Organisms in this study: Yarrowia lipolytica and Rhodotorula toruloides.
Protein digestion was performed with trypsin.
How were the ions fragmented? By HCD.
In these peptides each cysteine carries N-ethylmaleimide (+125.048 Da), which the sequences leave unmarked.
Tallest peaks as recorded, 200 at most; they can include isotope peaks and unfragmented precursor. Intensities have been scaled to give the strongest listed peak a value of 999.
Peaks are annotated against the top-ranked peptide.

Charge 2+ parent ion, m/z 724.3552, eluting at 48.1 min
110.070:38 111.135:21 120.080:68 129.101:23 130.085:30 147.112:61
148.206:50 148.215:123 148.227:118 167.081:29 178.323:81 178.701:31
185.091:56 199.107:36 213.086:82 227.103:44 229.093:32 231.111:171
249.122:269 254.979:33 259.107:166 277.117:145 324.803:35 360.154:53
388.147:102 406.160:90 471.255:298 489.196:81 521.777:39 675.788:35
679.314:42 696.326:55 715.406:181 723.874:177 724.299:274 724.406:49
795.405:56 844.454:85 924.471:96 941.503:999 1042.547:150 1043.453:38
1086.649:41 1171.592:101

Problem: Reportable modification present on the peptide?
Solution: No.

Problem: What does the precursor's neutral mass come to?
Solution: 1446.696 Da; that is (m/z − 1.00728) times 2.

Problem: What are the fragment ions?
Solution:
m/z 147.112: y1 +K
m/z 715.406: y7
m/z 844.454: y8 +E
m/z 941.503: y9 +P
m/z 471.255: y9 2+
m/z 1042.547: y10 +T
m/z 521.777: y10 2+
m/z 1171.592: y11 +E
m/z 277.117: b2 +EF
m/z 406.160: b3 +E
m/z 129.101: y1-H2O
m/z 130.085: y1-NH3
m/z 924.471: y9-NH3
m/z 259.107: b2-H2O
m/z 388.147: b3-H2O
m/z 489.196: b4-H2O
m/z 249.122: a2
m/z 199.107: internal TP
m/z 227.103: internal PE
m/z 229.093: internal NN
m/z 120.080: Imm-F

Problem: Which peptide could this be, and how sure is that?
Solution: EFETPEGANNLVK
Match confidence: 99%

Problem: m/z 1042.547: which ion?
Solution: The signal at m/z 1042.547 corresponds to y10, namely the last 10 residues (TPEGANNLVK), charge 1+.